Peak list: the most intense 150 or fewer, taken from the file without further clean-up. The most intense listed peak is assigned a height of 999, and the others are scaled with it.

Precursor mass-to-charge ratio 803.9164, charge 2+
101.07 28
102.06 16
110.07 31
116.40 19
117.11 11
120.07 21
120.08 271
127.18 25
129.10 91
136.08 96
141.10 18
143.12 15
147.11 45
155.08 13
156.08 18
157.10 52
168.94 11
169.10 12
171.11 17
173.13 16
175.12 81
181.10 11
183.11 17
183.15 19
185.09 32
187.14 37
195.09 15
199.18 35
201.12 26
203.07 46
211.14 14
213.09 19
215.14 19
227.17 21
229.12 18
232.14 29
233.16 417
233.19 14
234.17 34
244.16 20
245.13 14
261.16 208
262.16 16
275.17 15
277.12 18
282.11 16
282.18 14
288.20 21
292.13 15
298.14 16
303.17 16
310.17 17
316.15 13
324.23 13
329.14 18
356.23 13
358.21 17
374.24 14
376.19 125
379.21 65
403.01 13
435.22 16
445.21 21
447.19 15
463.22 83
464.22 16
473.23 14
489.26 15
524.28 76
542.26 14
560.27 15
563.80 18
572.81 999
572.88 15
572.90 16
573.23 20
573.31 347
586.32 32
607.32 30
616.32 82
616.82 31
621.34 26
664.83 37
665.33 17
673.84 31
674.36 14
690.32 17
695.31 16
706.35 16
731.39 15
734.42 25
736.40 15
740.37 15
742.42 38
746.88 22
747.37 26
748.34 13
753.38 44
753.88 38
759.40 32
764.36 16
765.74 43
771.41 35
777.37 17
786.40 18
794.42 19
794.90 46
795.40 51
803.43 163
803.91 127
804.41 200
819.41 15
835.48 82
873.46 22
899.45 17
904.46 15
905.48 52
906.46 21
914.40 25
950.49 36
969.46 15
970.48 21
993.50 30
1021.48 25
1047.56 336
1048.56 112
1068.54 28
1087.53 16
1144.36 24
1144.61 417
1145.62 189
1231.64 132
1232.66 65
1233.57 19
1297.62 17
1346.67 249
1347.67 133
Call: FIDSPPDTLK(gg)GFR (secure)
Elemental formula: C73H111N19O22 | Calculated mass: 1605.8151 Da | Error: +2.0 ppm | Intensity explained: 64% | Bonds covered: 9 of 12 | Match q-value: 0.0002 | Precursor neutral mass: 1605.818 Da
Fragment assignments: 120.08 is imm F; 157.10 is SP-CO internal; 175.12 is y1; 185.09 is SP internal; 187.14 is TL-CO internal; 201.12 is ID-CO internal; 203.07 is DS internal; 213.09 is PD internal; 215.14 is TL internal; 229.12 is ID internal; 233.16 is a2; 234.17 is a2+i; 261.16 is b2; 262.16 is b2+i; 356.23 is LK(gg) internal; 376.19 is b3; 379.21 is y3; 445.21 is b4-H2O; 463.22 is b4; 464.22 is b4+i; 524.28 is y8^2; 542.26 is b5-H2O; 560.27 is b5; 563.80 is y9-H2O^2; 572.81 is y9^2; 607.32 is y10-H2O^2; 616.32 is y10^2; 616.82 is y10^2+i; 621.34 is y4; 664.83 is y11-H2O^2; 665.33 is y11-H2O^2+i; 673.84 is y11^2; 734.42 is y5; 794.90 is parent-H2O^2; 795.40 is parent-NH3^2; 803.91 is parent^2; 835.48 is y6; 1047.56 is y8; 1048.56 is y8+i; 1144.61 is y9; 1145.62 is y9+i; 1231.64 is y10; 1346.67 is y11; 1347.67 is y11+i

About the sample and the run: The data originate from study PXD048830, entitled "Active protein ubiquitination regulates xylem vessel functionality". The biological material was derived from Arabidopsis thaliana. Recorded for this sample: material: seedling; treatment: dexamethasone (DEX); dose: 10 uM; time: 6 h; medium: Murashige and Skoog medium; extract: ubiquitin remnant (K-ε-GG) peptide immunoprecipitation. The enzyme used for digestion was trypsin. Fragment spectra were generated by HCD and measured on Q Exactive Plus.